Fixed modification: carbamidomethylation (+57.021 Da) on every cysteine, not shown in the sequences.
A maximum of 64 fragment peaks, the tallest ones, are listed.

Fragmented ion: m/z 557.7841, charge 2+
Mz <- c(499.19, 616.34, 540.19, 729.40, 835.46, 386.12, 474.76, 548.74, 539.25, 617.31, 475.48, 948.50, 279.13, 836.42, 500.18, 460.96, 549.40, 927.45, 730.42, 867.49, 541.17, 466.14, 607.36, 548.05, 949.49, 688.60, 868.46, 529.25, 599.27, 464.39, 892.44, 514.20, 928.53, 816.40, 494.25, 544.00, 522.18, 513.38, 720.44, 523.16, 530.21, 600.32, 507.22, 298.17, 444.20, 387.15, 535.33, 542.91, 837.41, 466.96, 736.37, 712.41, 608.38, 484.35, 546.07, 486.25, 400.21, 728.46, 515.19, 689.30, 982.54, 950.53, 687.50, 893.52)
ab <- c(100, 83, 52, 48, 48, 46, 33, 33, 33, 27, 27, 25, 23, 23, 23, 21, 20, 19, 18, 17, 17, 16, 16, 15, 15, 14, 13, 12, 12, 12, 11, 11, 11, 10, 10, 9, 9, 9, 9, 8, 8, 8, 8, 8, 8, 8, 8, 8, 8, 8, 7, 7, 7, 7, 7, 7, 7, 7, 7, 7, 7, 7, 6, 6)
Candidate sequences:
1) AINFGLIYGM(+15.99) (firm)
Precursor mass error: +0.7 ppm | Backbone bonds with an ion: 4 of 9 | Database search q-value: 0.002 | Protein: DNA polymerase I (polA, P00582) | Residues: 759-768 | Precursor neutral mass: 1113.554 Da
Assignments: 386.12 -> y3; 499.19 -> y4; 816.40 -> y7; 616.34 -> b6; 729.40 -> b7; 892.44 -> b8; 486.25 -> b5-17; 599.27 -> b6-17; 712.41 -> b7-17; 548.74 -> precursor-18^2+; 387.15 -> y3 isotope; 500.18 -> y4 isotope; 617.31 -> b6 isotope; 730.42 -> b7 isotope; 893.52 -> b8 isotope

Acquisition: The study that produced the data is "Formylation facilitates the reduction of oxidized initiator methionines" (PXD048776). Sample species: Escherichia coli. Sample conditions: method: C18 nanoLC, Orbitrap Fusion Lumos, positive mode, DDA CID. The digesting enzyme was trypsin. Spectra were acquired by CID fragmentation. Low-resolution MS/MS; allow 0.5 m/z on fragment masses.